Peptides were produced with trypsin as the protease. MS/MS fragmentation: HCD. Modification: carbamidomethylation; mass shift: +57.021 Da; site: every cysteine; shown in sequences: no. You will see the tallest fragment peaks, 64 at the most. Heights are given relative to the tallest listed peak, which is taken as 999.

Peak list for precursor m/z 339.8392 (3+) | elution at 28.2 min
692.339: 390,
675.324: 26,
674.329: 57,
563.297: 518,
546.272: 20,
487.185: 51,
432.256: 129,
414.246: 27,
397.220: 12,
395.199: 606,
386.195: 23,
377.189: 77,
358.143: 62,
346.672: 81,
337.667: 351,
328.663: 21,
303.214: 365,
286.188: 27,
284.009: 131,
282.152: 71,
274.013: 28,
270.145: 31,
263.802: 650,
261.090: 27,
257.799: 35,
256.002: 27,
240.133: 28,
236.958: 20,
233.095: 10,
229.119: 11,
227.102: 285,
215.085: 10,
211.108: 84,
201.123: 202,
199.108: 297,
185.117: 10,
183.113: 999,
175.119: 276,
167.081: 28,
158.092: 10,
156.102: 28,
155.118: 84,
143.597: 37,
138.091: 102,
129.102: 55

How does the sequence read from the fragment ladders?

The precursor ion (m/z 339.8392, charge 3+) has a neutral mass of 1016.496 Da.

From a start of water plus a proton (19.018), the y ions read from the C-terminal end:
y1 175.119: +156.101 = R
y2 303.214: +128.095 = K
y3 432.256: +129.042 = E
y4 563.297: +131.041 = M
y5 692.339: +129.042 = E
Gap between the last y ion and the whole peptide (MH+): 325.16 = an unassigned stretch

Sequence with mass gaps: <gap 325.16>EMEKR.

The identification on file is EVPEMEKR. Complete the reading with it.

325.16 Da is EVP, whose residues add up to 325.164.
The peptide's calculated mass is 1016.496 Da.

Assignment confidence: 0.99
Assigned peaks: 143.60 (y2-17(2+)); 158.09 (y1-17); 175.12 (y1); 199.11 (PE-28 internal); 201.12 (a2); 211.11 (b2-18); 227.10 (PE internal); 229.12 (b2); 233.10 (EM-28 internal); 261.09 (EM internal); 263.80 (y6(3+)); 282.15 (y4(2+)); 286.19 (y2-17); 303.21 (y2); 337.67 (y5-18(2+)); 346.67 (y5(2+)); 358.14 (PEM internal); 386.20 (y6-18(2+)); 395.20 (y6(2+)); 414.25 (y3-18); 432.26 (y3); 487.19 (PEME internal); 546.27 (y4-17); 563.30 (y4); 674.33 (y5-18); 692.34 (y5)